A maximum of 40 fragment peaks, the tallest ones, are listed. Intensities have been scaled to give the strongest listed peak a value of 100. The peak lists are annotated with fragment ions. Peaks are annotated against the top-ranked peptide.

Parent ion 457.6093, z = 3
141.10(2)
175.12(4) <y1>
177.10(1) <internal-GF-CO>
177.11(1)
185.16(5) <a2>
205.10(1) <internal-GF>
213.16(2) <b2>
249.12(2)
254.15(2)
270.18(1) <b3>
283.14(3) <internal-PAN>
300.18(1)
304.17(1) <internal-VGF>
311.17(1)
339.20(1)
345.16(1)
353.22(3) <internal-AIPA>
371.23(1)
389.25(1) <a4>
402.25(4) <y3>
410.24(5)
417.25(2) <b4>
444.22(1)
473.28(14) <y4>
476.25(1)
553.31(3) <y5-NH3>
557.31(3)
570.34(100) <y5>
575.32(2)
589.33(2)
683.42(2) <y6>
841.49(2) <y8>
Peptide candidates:
#1 LVGFISAIPANIR	99%
Explained intensity: 85%; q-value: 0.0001; Source protein: Glycylpeptide N-tetradecanoyltransferase 2 (Nmt2, O70311); Protein positions: 255-267; Organism: Mus musculus; Order not shown by the fragments: L1-V2, S6-A7, N11-I12

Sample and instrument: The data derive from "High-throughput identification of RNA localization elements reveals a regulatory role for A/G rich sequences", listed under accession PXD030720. The sample analysed here came from Mus musculus. Desthiobiotinylated in vitro transcribed RNA probes on streptavidin beads incubated with differentiated CAD or N2a cell lysate; eluates TCA-precipitated, microwave-assisted trypsin digestion; nanoAcquity UPLC with Q Exactive, HCD; MaxQuant label-free. Digestion was done with trypsin. MS used: Q Exactive HF. Fragments with a clear isotope pattern were recalculated as singly charged ions.